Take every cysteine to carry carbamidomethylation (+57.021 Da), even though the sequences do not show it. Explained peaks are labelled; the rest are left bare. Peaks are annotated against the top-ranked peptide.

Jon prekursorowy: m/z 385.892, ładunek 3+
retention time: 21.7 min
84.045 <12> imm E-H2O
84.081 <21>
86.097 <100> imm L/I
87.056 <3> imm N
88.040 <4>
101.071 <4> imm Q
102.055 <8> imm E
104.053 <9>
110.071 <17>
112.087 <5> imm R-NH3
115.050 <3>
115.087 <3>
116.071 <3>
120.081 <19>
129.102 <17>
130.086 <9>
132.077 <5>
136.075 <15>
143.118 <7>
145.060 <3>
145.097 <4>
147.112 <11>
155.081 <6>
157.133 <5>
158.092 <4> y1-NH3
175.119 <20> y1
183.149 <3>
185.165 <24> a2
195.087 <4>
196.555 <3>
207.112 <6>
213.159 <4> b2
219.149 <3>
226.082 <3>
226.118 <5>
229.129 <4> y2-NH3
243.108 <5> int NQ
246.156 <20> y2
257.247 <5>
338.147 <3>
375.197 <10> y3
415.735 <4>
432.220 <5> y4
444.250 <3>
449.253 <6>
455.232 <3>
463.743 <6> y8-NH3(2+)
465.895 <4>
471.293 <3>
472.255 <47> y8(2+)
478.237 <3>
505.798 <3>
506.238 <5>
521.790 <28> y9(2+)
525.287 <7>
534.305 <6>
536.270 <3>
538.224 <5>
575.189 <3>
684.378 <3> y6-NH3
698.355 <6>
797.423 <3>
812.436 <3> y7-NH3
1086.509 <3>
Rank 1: LVNQLRGEAR
Estimated confidence: 0.99
Modifications: none
Matched intensity: 54%
Bond coverage: 6 of 9
From protein: MICOS complex subunit MIC60 (IMMT, A0A671VUM2)
Species: Sparus aurata
Neutral mass: 1154.654 Da
Order not fixed by the main ion series: N3-R6

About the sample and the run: organism=Sparus aurata. Protein cleavage by trypsin. The experiment used Q Exactive as its mass spectrometer.